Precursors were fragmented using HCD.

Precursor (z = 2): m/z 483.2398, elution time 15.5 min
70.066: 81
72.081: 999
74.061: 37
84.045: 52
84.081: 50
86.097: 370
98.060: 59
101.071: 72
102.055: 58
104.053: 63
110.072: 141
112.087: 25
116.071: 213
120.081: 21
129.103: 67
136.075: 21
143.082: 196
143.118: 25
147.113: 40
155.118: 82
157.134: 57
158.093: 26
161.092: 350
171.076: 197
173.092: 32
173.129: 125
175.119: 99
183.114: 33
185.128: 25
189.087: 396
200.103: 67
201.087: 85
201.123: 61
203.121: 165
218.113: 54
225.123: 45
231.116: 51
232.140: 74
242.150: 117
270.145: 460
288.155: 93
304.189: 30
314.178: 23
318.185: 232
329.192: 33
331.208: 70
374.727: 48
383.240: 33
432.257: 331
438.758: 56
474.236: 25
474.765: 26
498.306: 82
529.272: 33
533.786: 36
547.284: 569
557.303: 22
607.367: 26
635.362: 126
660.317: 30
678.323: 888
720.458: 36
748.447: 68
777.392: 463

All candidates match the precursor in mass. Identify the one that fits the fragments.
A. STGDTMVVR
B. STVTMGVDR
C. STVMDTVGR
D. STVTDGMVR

C, STVMDTVGR. In terms of matched b and y ions, the counts are 3 for A, 5 for B, 9 for C and 5 for D.

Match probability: 99%
Annotated peaks:
175.119,y1
232.140,y2
331.208,y3
432.257,y4
547.284,y5
678.323,y6
777.392,y7
189.087,b2
288.155,b3
158.093,y1-NH3
314.178,y3-NH3
529.272,y5-H2O
660.317,y6-H2O
171.076,b2-H2O
270.145,b3-H2O
161.092,a2
474.236,precursor-H2O 2+
173.129,int(TV-CO)
183.114,int(TV-H2O)
201.123,int(TV)
203.121,int(VM-CO)
231.116,int(VM)
72.081,V immonium
74.061,T immonium
104.053,M immonium
112.087,R-NH3 immonium